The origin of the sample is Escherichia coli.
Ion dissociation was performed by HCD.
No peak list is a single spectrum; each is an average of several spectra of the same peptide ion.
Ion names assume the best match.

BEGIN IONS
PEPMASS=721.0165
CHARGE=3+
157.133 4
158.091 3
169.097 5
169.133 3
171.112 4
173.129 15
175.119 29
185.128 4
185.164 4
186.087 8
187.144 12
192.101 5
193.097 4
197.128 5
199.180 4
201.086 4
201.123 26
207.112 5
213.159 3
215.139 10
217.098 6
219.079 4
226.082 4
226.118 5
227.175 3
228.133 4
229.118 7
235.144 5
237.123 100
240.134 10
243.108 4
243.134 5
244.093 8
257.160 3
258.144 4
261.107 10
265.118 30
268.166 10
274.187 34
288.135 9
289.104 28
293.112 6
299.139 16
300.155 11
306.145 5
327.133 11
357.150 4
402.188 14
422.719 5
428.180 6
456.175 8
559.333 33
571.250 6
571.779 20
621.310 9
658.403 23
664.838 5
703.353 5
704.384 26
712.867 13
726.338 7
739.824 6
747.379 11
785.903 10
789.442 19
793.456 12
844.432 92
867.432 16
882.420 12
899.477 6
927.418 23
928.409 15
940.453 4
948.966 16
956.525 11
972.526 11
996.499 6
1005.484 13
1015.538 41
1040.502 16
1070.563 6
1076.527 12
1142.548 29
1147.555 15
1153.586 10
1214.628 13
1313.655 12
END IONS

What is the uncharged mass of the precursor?
Evaluating 3 × (m/z − 1.00728) gives 2160.028 Da.

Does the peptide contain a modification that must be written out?
None to report.

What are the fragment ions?
y1 = 175.119 | y2 = 274.187 | y6 = 747.379 | y7 = 844.432 | y7++ = 422.719 | y8 = 972.526 | y10 = 1214.628 | y11++ = 664.838 | y13++ = 785.903 | y14++ = 867.432 | y15++ = 948.966 | b2 = 265.118 | b3 = 428.180 | y1-NH3 = 158.091 | y2-NH3 = 257.160 | y12-NH3++ = 712.867 | y15-NH3++ = 940.453 | a2 = 237.123 | int NNQ = 357.150 | int YYE = 456.175 | int PPFND = 571.250

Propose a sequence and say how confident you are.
{"TYYYEINNQKPPFNDVR": "high, 99%"}

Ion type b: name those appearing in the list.
b2 and b3.